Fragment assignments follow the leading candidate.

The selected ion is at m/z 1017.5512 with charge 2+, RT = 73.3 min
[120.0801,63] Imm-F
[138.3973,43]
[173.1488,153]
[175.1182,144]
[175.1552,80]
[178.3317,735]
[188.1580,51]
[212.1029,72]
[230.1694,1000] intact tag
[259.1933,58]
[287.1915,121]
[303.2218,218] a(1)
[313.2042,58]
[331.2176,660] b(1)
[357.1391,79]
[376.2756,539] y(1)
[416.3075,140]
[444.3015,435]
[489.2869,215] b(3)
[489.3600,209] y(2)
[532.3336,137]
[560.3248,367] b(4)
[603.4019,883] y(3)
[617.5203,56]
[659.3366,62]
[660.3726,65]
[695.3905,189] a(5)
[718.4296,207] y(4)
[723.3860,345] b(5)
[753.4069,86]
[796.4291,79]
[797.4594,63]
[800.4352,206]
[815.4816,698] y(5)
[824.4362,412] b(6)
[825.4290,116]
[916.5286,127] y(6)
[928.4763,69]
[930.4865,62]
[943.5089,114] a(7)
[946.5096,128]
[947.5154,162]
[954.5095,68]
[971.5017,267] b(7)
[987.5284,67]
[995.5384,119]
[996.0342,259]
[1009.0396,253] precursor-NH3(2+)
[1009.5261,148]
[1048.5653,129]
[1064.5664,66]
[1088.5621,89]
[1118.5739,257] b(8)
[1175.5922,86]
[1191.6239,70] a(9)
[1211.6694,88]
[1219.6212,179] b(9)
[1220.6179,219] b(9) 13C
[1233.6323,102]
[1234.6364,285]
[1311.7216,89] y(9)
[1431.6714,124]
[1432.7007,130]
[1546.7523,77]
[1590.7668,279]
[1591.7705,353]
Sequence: [TMT6plex]-TGTAYTFFTPN[Deamidated]NIK[TMT6plex] (99%)
Mods: a TMT 6/10/11-plex tag on the N-terminus, deamidation on N11 and a TMT 6/10/11-plex tag on K14; Elemental formula: C89[13C]8H146N18[15N]2O27; Calculated monoisotopic mass: 2033.0875 Da; Bonds covered: 12 of 13; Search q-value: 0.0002; Observed mass: 2033.088 Da

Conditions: Organism: Homo sapiens. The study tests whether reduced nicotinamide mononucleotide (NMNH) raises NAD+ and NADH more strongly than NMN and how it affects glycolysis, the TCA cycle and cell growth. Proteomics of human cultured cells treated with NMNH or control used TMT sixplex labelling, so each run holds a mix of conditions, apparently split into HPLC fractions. Conditions of this sample: material: cultured cells. Cleavage enzyme: trypsin. MS2 spectra: HCD, acquired on Orbitrap Fusion Lumos.